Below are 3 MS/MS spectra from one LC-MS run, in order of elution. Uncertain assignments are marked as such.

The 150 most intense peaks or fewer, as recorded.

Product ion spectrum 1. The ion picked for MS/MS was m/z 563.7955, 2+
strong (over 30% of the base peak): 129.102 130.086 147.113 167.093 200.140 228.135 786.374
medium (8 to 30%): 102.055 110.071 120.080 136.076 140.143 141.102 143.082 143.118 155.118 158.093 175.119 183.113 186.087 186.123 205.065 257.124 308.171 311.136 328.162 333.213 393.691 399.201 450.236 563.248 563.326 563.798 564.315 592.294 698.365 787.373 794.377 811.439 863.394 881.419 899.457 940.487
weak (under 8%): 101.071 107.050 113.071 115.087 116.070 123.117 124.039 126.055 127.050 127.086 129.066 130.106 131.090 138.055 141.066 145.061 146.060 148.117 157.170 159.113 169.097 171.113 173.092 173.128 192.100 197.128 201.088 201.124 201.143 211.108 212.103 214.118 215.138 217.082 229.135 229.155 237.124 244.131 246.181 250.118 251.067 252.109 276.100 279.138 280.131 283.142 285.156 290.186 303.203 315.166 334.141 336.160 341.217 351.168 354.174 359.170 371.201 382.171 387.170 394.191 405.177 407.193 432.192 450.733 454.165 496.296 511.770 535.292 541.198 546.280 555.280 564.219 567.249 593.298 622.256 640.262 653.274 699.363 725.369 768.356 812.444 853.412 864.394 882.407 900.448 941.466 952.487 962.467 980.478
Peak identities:
* 147.113 = y1
* 246.181 = y2
* 333.213 = y3
* 592.294 = y6
* 786.374 = y7
* 393.691 = y7²⁺
* 899.457 = y8
* 450.236 = y8²⁺
* 228.135 = b2
* 341.217 = b3
* 794.377 = b7
* 881.419 = b8
* 980.478 = b9
* 129.102 = y1-H2O
* 130.086 = y1-NH3
* 229.155 = y2-NH3
* 768.356 = y7-H2O
* 211.108 = b2-NH3
* 863.394 = b8-H2O
* 962.467 = b9-H2O
* 200.140 = a2
* 853.412 = a8
* 952.487 = a9
* 555.280 = p-NH3²⁺
* 563.798 = p²⁺
* 127.050 = int GS-H2O
* 145.061 = int GS
* 252.109 = int H[+57.0215]G
* 308.171 = int IH[+57.0215]
* 454.165 = int H[+57.0215]GSD
* 110.071 = immonium H
* 130.106 = y1-H2O isotope
* 131.090 = y1-NH3 isotope
* 148.117 = y1 isotope
* 201.143 = a2 isotope
* 394.191 = y7²⁺ isotope
* 593.298 = y6 isotope
* 787.373 = y7 isotope
* 864.394 = b8-H2O isotope
Ranked matches:
- NIIH[+57.0215]GSDSVK 75%

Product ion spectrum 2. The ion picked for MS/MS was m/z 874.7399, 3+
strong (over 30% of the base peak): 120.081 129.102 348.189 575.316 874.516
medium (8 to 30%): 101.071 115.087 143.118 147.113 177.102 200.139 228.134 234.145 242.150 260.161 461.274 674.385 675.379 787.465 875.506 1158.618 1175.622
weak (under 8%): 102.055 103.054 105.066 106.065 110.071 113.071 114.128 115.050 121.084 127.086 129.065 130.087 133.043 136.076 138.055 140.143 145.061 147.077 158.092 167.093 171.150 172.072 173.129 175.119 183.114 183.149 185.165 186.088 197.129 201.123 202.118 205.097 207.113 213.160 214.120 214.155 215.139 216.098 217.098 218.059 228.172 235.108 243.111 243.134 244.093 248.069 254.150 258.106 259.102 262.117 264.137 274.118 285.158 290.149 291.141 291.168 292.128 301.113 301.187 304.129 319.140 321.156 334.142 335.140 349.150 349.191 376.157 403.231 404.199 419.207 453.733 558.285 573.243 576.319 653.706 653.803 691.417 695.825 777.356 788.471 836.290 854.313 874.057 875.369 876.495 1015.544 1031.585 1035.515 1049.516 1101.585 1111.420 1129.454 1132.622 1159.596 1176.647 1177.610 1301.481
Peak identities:
* 147.113 = y1
* 234.145 = y2
* 291.168 = y3
* 348.189 = y4
* 461.274 = y5
* 575.316 = y6
* 674.385 = y7
* 787.465 = y8
* 1031.585 = y10
* 235.108 = b2
* 854.313 = b10
* 129.102 = y1-H2O
* 130.087 = y1-NH3
* 558.285 = y6-NH3
* 1101.585 = y11-NH3
* 1158.618 = y12-NH3
* 217.098 = b2-H2O
* 304.129 = b3-H2O
* 836.290 = b10-H2O
* 1111.420 = b13-H2O
* 207.113 = a2
* 101.071 = int GA-CO
* 115.050 = int GG
* 129.065 = int GA
* 145.061 = int GS
* 172.072 = int GGG
* 173.129 = int SL-CO
* 177.102 = int FG-CO
* 183.114 = int SL-H2O
* 185.165 = int LV-CO
* 186.088 = int GAG
* 200.139 = int NL-CO
* 201.123 = int SL
* 205.097 = int FG
* 213.160 = int LV
* 214.120 = int VN
* 218.059 = int C[+57.0215]G
* 228.134 = int NL
* 243.111 = int GAGG
* 248.069 = int SC[+57.0215]
* 259.102 = int GGGS
* 262.117 = int GGF
* 274.118 = int GSF-H2O
* 285.158 = int NLG
* 292.128 = int GSF
* 319.140 = int GGGF
* 349.150 = int GGSF
* 120.081 = immonium F
* 133.043 = immonium C(cam)
* 121.084 = immonium F isotope
* 349.191 = y4 isotope
* 576.319 = y6 isotope
* 788.471 = y8 isotope
Ranked matches:
- FSSC[+57.0215]GGGGGSFGAGGGFGSR[+0.9840]SLVNLGGSK 90%
Explained intensity: 62%
Protein: Keratin, type II cytoskeletal 1 (KRT1, P04264)
Residues whose order the peaks leave open: F1-S2, S3-S10, F11-S19, R20-S21

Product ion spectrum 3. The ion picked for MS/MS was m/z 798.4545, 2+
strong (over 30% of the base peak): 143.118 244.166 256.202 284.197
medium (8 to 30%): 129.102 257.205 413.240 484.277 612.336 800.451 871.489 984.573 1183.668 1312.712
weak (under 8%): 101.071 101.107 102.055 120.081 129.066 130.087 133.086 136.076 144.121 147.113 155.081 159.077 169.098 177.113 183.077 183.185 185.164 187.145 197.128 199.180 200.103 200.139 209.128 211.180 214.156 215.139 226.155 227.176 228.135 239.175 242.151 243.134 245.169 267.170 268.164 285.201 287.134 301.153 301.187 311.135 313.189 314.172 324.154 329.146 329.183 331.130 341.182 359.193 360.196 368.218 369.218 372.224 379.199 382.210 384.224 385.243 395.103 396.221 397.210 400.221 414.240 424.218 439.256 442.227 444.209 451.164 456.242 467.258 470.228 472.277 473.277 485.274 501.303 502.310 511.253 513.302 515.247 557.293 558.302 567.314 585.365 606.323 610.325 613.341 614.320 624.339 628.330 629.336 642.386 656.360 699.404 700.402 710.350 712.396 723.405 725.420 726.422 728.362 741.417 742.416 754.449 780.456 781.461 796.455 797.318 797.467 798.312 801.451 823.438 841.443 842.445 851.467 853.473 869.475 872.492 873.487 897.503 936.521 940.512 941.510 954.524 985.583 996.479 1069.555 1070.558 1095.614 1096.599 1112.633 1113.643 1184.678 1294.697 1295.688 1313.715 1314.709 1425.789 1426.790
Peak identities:
* 147.113 = y1
* 244.166 = y2
* 359.193 = y3
* 472.277 = y4
* 585.365 = y5
* 642.386 = y6
* 699.404 = y7
* 800.451 = y8
* 871.489 = y9
* 984.573 = y10
* 1112.633 = y11
* 1183.668 = y12
* 1312.712 = y13
* 1425.789 = y14
* 284.197 = b2
* 413.240 = b3
* 484.277 = b4
* 612.336 = b5
* 725.420 = b6
* 796.455 = b7
* 897.503 = b8
* 954.524 = b9
* 129.102 = y1-H2O
* 130.087 = y1-NH3
* 226.155 = y2-H2O
* 341.182 = y3-H2O
* 853.473 = y9-H2O
* 1095.614 = y11-NH3
* 1294.697 = y13-H2O
* 936.521 = b9-H2O
* 143.118 = a1
* 256.202 = a2
* 385.243 = a3
* 159.077 = int TG
* 199.180 = int II-CO
* 200.103 = int AQ
* 214.156 = int QI-CO
* 215.139 = int LE-CO
* 227.176 = int II
* 228.135 = int GGI
* 242.151 = int QI
* 243.134 = int LE
* 287.134 = int ATGG
* 311.135 = int EAQ-H2O
* 313.189 = int AQI
* 314.172 = int LEA
* 329.146 = int EAQ
* 329.183 = int TGGI
* 384.224 = int AQIA
* 439.256 = int IIDP
* 442.227 = int LEAQ
* 101.071 = immonium Q
* 101.107 = immonium K
* 102.055 = immonium E
* 144.121 = a1 isotope
* 245.169 = y2 isotope
* 257.205 = a2 isotope
* 285.201 = b2 isotope
* 360.196 = y3 isotope
* 414.240 = b3 isotope
* 473.277 = y4 isotope
* 613.341 = b5 isotope
* 700.402 = y7 isotope
* 726.422 = b6 isotope
* 801.451 = y8 isotope
* 872.492 = y9 isotope
* 985.583 = y10 isotope
* 1113.643 = y11 isotope
* 1184.678 = y12 isotope
* 1313.715 = y13 isotope
* 1314.709 = y13 2nd isotope
* 1426.790 = y14 isotope
Ranked matches:
- [+57.0215]-LLEAQIATGGIIDPK 90%
Explained intensity: 84%
Protein: Desmoplakin (DSP, P15924)
Residues whose order the peaks leave open: none

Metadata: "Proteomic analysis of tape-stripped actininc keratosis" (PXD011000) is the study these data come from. Sampled organism(s): Homo sapiens. Sample details: material: skin stratum corneum (tape strip); clinical group: actinic keratosis lesion. Enzyme: trypsin. Note that the data were acquired on Q Exactive with HCD fragmentation.